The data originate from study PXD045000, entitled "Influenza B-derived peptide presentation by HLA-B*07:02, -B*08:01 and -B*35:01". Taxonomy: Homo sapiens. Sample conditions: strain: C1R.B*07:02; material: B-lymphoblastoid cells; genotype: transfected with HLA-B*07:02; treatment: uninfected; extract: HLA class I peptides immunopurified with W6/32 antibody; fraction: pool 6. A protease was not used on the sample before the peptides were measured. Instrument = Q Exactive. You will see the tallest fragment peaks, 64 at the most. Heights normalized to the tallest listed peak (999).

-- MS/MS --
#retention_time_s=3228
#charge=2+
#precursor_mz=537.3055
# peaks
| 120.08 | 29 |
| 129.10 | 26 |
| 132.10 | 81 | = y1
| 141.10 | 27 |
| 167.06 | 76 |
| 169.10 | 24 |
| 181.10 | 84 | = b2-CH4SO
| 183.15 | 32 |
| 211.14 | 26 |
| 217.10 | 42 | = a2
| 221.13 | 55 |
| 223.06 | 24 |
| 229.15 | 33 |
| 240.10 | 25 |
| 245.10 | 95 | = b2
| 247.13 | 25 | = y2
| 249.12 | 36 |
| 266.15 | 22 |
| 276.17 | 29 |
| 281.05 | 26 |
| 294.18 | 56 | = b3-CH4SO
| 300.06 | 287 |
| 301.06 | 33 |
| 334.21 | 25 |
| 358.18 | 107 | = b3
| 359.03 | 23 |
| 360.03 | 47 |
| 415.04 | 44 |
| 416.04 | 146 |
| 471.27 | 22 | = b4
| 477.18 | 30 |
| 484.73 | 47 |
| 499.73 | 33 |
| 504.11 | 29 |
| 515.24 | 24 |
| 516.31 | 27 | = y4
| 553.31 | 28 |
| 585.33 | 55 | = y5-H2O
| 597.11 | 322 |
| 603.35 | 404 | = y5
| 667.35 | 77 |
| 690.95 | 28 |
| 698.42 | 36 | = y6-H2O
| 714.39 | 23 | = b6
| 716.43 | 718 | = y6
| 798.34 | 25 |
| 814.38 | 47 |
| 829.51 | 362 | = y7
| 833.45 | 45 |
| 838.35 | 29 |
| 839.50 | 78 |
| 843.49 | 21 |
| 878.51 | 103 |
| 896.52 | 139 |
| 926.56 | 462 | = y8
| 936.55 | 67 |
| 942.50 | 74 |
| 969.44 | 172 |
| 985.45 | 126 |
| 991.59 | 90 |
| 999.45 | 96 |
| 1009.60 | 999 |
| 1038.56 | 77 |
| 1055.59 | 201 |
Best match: M(+15.99)PLLSRLDL [0.99]
Modified residues: oxidation on M1
Precursor error: +1.3 ppm
Taxon: Homo sapiens
Observed mass: 1072.596 Da
Order not fixed by the main ion series: none